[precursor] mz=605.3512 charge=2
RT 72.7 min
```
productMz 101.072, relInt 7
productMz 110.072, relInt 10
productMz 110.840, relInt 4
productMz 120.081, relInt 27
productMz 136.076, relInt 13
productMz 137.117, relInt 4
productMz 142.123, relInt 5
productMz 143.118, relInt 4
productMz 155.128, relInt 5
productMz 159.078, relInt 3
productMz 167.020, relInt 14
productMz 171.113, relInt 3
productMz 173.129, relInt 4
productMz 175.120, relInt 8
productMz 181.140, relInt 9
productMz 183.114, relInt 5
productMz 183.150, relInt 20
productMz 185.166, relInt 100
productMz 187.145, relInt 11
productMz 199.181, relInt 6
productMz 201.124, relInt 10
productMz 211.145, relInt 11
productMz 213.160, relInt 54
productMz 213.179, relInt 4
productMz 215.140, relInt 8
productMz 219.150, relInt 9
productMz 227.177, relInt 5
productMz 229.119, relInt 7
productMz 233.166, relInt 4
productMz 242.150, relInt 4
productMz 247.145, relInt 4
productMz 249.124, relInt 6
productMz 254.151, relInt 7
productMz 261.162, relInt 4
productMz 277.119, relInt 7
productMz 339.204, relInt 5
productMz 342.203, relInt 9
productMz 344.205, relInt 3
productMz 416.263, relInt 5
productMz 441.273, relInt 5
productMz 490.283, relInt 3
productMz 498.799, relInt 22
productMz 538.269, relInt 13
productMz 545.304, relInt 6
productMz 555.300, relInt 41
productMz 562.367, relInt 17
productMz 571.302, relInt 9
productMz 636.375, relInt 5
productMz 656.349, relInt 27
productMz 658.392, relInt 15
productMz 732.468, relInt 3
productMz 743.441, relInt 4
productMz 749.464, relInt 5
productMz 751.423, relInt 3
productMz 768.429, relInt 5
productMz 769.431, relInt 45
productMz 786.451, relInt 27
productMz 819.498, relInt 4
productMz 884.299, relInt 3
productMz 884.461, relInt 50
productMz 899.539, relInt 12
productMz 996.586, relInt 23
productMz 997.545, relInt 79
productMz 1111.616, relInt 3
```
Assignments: y1 = 181.140 | y2 = 344.205 | y4 = 555.300 | y5 = 656.349 | y6 = 769.431 | y7 = 884.461 | y8 = 997.545 | b2 = 213.160 | b4 = 441.273 | y4-NH3 = 538.269 | y6-H2O = 751.423 | a2 = 185.166 | LT-CO internal = 187.145 | IL-CO internal = 199.181 | LD-CO internal = 201.124 | LT internal = 215.140 | IL internal = 227.177 | LD internal = 229.119 | ILD internal = 342.203 | immonium Y = 136.076
ID: VILDLTPNYR[+6.0201] (very high, 99%)
PTMs: a heavy SILAC label on R10
Molecular formula: C49[13C]6H90N14O16
Calculated mass: 1208.6861 Da
Error: +1.5 ppm
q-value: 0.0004
Species: Homo sapiens
Neutral mass: 1208.688 Da
Stretches of unproven order: V1-I2, P7-N8

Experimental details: Sample from Homo sapiens. Experimental condition: strain: SNU-16; material: cells; health: stomach cancer; fraction: fraction 6. The digestion used trypsin. Instrument = Q Exactive; fragmentation = HCD.